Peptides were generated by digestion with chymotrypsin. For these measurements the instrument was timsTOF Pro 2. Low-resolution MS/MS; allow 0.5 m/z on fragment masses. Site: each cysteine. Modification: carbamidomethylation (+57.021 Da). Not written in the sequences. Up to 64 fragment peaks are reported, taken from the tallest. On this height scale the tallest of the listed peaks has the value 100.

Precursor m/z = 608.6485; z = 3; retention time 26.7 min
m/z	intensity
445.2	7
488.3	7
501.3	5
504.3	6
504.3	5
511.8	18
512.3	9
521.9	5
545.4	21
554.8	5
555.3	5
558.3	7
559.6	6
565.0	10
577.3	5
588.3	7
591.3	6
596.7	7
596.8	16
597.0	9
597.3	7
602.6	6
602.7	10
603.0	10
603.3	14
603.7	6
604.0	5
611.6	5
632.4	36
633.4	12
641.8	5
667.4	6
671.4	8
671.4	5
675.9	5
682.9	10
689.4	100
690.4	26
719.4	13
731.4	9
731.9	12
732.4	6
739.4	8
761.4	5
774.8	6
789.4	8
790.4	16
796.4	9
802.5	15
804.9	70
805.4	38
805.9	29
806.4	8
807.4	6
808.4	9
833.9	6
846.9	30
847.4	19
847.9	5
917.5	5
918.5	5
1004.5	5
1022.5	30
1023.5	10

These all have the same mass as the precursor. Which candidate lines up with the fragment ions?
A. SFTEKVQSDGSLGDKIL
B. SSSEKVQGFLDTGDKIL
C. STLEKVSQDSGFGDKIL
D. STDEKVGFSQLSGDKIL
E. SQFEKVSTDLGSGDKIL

E. b and y ions that find a matching peak: 9 for A, 7 for B, 6 for C, 7 for D and 16 for E.

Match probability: 99%
Fragment matches: 488.3 = y4 | 545.4 = y5 | 632.4 = y6 | 689.4 = y7 | 802.5 = y8 | 917.5 = y9 | 731.4 = y14 2+ | 804.9 = y15 2+ | 719.4 = b6 | 1022.5 = b9 | 511.8 = b9 2+ | 596.8 = b11 2+ | 790.4 = b15 2+ | 846.9 = b16 2+ | 671.4 = y7-H2O | 789.4 = b7-NH3 | 1004.5 = b9-H2O | 633.4 = y6 13C | 690.4 = y7 13C | 1023.5 = b9 13C